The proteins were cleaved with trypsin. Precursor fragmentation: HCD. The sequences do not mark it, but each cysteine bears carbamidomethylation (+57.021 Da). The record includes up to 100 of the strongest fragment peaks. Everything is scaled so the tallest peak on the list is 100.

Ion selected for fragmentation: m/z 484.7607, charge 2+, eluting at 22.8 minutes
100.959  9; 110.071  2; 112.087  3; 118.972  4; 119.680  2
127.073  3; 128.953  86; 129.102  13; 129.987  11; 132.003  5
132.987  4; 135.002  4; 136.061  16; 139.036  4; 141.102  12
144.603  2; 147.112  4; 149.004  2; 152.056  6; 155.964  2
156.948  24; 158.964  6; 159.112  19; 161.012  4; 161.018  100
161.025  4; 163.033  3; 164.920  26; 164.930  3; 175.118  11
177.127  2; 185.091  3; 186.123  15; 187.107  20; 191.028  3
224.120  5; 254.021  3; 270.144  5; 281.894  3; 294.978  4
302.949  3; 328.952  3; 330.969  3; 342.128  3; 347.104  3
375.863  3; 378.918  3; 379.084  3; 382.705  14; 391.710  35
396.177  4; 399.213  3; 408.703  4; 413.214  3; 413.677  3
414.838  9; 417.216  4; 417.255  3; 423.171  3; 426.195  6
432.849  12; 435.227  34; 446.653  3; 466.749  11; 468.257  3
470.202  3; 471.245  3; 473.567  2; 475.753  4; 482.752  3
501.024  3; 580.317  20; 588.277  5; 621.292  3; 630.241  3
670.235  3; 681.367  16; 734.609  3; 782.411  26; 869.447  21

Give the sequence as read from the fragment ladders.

The precursor's neutral mass is 967.507 Da, given m/z 484.7607 and charge 2+.

Reading from the C-terminal end, the y series starts at water plus a proton (19.018):
y1 175.118: +156.100 = R
y3 417.255: +242.137 = a gap that may be E + L/I, or K + N (this step gives no order)
y4 580.317: +163.062 = Y
y5 681.367: +101.050 = T
y6 782.411: +101.044 = T
y7 869.447: +87.036 = S
Final y -> MH+: 99.07 = V

What the steps support is VSTTY{242.137}R; they leave the rest open.

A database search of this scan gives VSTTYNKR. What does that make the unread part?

NK accounts for the 242.137 gap (calc. 242.138).
The whole peptide comes to 967.509 Da, against 967.507 measured.

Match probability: 0.99
Explained peaks:
immonium R-NH3 112.087
a2 159.112
y1 175.118
b2 187.107
b3-H2O 270.144
y6-H2O++ 382.705
y6++ 391.710
y3 417.255
y7++ 435.227
parent-H2O++ 475.753
y4 580.317
y5 681.367
y6 782.411
y7 869.447